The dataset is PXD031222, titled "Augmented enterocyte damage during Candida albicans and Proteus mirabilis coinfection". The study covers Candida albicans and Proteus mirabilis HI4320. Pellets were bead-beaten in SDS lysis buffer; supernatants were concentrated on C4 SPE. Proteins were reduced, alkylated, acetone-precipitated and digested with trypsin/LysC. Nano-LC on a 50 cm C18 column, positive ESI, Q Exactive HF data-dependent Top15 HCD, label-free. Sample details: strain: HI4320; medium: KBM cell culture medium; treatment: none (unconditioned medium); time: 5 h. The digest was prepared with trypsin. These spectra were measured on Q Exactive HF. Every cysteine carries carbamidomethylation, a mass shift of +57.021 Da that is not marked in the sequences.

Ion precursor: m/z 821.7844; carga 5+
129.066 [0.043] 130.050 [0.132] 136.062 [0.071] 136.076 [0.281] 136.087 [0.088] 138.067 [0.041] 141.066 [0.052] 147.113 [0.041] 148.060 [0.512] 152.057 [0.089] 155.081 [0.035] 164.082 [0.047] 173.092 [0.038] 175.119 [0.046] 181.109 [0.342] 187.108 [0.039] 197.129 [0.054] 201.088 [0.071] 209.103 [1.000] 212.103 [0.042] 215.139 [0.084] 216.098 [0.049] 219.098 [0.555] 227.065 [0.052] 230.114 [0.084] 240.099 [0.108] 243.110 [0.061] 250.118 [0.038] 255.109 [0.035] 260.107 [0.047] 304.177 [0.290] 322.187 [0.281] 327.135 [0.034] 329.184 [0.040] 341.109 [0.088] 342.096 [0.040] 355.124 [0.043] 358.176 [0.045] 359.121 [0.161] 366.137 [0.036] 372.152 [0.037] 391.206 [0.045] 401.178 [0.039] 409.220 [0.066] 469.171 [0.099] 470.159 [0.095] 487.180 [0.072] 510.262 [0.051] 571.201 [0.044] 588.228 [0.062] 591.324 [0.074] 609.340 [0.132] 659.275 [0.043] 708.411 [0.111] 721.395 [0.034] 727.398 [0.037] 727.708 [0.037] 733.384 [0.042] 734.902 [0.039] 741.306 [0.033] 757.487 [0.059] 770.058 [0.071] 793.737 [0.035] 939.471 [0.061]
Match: HAISTVVPSRPVSHHSNTGTNQAGTNYSGGNATQQDDVAE 0.90
Mods: none
Chemical formula: C168H262N56O65
Share of listed intensity explained: 73%
Organism: Proteus mirabilis
Residues whose order the peaks leave open: H1-A2, P8-H14, H15-Q22, G24-V38
Fragment ions:
209.103  b2
219.098  y2
148.060  y1
181.109  a2
304.177  b3-H2O
322.187  b3
136.076  imm(Y)
359.121  int QDD
130.050  y1-H2O
609.340  b6
708.411  b7
230.114  int TQ
591.324  b6-H2O
487.180  int QQDD
201.088  y2-H2O
770.058  b22+++
409.220  b4
243.110  int NQ
197.129  int VP
510.262  b5
216.098  int NT
391.206  b4-H2O
129.066  int AG
212.103  int TQ-H2O
401.178  int GTNQ
734.902  b14++
187.108  int VS
173.092  int AT
372.152  int QQD
793.737  b23+++
155.081  int AT-H2O